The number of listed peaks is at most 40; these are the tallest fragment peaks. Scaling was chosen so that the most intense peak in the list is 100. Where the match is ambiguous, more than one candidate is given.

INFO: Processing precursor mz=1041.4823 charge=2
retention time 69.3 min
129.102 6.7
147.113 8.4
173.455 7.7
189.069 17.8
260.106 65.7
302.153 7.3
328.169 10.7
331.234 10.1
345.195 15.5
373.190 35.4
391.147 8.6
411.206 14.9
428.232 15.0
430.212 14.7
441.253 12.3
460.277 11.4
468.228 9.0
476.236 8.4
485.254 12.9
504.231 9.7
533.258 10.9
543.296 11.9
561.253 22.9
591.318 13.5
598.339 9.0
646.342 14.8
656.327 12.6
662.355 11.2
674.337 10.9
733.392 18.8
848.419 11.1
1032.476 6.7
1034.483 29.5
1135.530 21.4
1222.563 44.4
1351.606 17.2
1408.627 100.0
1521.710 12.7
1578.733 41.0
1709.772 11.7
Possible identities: {"GMALMGIGESTGEDAAMEAIK": "99%"}
Chemical formula: C85H144N22O32S3
Calculated mass: 2080.9479 Da
Cleavages seen: 17 of 20
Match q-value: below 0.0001
Protein match: Cell division protein FtsZ (ftsZ, A0AA86AMK4)
Residues: 224-244
Protein's organism: Sulfurospirillum multivorans
Neutral mass: 2080.950 Da
Identified fragments: 129.10 = y1-H2O, 147.11 = y1, 189.07 = b2, 260.11 = b3, 302.15 = LMG internal, 331.23 = y3, 345.20 = a4, 373.19 = b4, 460.28 = y4, 476.24 = a5, 504.23 = b5, 533.26 = a6, 561.25 = b6, 591.32 = y5, 646.34 = a7, 656.33 = b7-H2O, 662.36 = y6, 674.34 = b7, 733.39 = y7, 848.42 = y8, 1032.48 = precursor-H2O++, 1034.48 = y10, 1135.53 = y11, 1222.56 = y12, 1351.61 = y13, 1408.63 = y14, 1521.71 = y15, 1578.73 = y16, 1709.77 = y17

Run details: The study's record names Sulfurospirillum multivorans and Sulfurospirillum cavolei NBRC 109482. Digested with trypsin. The peptide ions were fragmented by HCD; the mass spectrometer was Orbitrap Fusion.